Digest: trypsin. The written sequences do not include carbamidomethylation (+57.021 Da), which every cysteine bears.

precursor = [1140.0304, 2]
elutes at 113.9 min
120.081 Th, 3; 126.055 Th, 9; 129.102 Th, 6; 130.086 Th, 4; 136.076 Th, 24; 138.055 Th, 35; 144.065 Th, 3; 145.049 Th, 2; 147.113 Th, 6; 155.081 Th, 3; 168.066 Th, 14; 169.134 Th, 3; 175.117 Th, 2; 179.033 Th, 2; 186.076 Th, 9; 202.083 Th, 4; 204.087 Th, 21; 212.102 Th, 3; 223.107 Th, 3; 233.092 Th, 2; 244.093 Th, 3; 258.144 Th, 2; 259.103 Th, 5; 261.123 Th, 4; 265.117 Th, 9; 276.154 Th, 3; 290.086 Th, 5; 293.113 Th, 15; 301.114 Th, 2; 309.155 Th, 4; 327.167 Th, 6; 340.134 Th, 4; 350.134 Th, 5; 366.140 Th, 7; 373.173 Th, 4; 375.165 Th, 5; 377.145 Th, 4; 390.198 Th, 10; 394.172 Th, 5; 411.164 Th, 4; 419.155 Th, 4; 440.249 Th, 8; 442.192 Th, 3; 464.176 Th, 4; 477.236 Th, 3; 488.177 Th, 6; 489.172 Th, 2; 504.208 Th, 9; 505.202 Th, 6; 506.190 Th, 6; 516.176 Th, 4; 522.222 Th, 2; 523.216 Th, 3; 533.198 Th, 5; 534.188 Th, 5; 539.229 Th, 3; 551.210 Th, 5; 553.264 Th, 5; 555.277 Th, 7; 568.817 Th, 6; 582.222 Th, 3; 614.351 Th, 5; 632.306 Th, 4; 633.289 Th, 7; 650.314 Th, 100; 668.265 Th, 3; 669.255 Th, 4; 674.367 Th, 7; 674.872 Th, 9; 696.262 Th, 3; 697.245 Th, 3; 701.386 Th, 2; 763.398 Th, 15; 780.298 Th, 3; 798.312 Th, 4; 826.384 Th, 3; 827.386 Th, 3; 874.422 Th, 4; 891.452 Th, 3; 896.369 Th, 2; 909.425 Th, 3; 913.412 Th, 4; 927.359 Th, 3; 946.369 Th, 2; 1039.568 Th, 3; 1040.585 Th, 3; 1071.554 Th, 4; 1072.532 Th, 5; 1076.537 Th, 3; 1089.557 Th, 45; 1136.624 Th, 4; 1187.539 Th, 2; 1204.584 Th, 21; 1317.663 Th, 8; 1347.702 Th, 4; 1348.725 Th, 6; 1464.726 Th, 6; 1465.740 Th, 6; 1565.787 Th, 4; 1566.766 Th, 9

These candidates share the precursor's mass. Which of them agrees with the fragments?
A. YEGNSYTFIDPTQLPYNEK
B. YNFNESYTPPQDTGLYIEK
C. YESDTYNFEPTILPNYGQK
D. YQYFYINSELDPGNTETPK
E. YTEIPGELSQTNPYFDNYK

Candidate A. Count of matched b and y ions: 16 for A, 4 for B, 2 for C, 1 for D and 2 for E.

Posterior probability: 0.99
Identified fragments:
m/z 650.314: y5
m/z 1089.557: y9
m/z 136.076: Imm-Y
m/z 1204.584: y10
m/z 763.398: y6
m/z 293.113: b2
m/z 390.198: y3
m/z 504.208: int PYNE
m/z 265.117: a2
m/z 1317.663: y11
m/z 440.249: int PTQL
m/z 633.289: y5-NH3
m/z 1465.740: y12 iso1
m/z 1464.726: y12
m/z 129.102: y1-H2O
m/z 147.113: y1
m/z 327.167: int PTQ
m/z 350.134: b3
m/z 533.198: b5-H2O
m/z 375.165: int PYN
m/z 1072.532: y9-NH3
m/z 259.103: int GNS
m/z 534.188: b5-NH3
m/z 551.210: b5
m/z 553.264: y4
m/z 1565.787: y13
m/z 1071.554: y9-H2O
m/z 464.176: b4
m/z 373.173: y3-NH3
m/z 632.306: y5-H2O
m/z 309.155: int PTQ-H2O
m/z 202.083: int NS
m/z 874.422: y7-NH3
m/z 261.123: int PY
m/z 130.086: y1-NH3
m/z 477.236: int TFID
m/z 523.216: a5
m/z 442.192: int DPTQ
m/z 891.452: y7
m/z 120.081: Imm-F
m/z 244.093: int NE
m/z 276.154: y2
m/z 696.262: b6-H2O
m/z 697.245: b6-NH3
m/z 301.114: int EGN
m/z 258.144: y2-H2O